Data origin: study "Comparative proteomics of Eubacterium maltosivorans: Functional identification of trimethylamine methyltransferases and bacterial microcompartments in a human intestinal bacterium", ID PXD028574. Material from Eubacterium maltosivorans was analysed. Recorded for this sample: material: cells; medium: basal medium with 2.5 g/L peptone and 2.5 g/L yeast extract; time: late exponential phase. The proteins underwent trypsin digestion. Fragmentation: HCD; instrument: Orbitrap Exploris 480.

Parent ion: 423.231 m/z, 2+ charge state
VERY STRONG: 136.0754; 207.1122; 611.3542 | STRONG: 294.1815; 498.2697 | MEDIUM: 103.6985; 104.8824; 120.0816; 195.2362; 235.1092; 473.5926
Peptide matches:
#1 AYLGFFK (prob. 0.95)
PTMs: none | Intensity explained: 83% | Cleavages seen: 3 of 6 | Stretches of unproven order: A1-Y2, G4-F5, F6-K7
Identified fragments: imm(F) at 120.0816; imm(Y) at 136.0754; a2 at 207.1122; b2 at 235.1092; y2 at 294.1815; y4 at 498.2697; y5 at 611.3542